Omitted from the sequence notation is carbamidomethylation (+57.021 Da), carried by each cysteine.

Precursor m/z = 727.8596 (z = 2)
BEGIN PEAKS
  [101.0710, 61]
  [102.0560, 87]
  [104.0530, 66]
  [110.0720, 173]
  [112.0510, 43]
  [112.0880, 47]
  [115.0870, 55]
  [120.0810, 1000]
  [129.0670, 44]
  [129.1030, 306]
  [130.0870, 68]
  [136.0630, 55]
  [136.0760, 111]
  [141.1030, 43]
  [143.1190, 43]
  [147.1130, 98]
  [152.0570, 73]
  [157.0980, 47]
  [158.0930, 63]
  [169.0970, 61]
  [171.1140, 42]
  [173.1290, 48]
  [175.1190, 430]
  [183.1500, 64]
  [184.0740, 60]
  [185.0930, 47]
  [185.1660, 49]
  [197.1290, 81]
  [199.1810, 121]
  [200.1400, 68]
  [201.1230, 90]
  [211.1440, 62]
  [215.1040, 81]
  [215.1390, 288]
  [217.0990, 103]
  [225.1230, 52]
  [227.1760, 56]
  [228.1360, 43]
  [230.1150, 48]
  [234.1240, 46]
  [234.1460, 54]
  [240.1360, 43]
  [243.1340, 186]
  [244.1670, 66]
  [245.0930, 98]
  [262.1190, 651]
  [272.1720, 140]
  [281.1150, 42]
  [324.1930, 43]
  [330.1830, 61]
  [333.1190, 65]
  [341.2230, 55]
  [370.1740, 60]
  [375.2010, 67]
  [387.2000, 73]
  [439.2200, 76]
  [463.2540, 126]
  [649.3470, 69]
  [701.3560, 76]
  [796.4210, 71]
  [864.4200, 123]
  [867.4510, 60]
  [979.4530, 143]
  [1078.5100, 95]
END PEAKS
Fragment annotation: 147.11 y1 +K, 234.15 y2 +S, 463.25 y4 +TQ, 649.35 y6 +SV, 796.42 y7 +F, 867.45 y8 +A, 243.13 b2 +EL, 129.10 y1-H2O, 130.09 y1-NH3, 225.12 b2-H2O, 324.19 b3-H2O, 439.22 b4-H2O, 102.06 a1, 215.14 a2, 101.07 imm Q, 104.05 imm M, 120.08 imm F
Assignment: ELVDMAFSVTQSK
Posterior probability: 90%
Chemical formula: C63H103N15O22S
Calculated monoisotopic mass: 1453.7123 Da
Precursor error: -5.2 ppm
Intensity explained: 39%
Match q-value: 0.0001
Organism: Neurospora crassa
Precursor neutral mass: 1453.705 Da

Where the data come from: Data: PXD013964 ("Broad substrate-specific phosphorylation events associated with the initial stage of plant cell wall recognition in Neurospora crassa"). This one is from Neurospora crassa. Conditions of this sample: strain: FGSC 2489; genotype: wild type; medium: Vogel's salts, pre-grown on 2% sucrose; treatment: glucomannodextrins; dose: 2 mM; time: 2 minute; extract: IMAC phosphopeptide enrichment. The proteins were cleaved with trypsin. What were the spectra measured on? Q Exactive.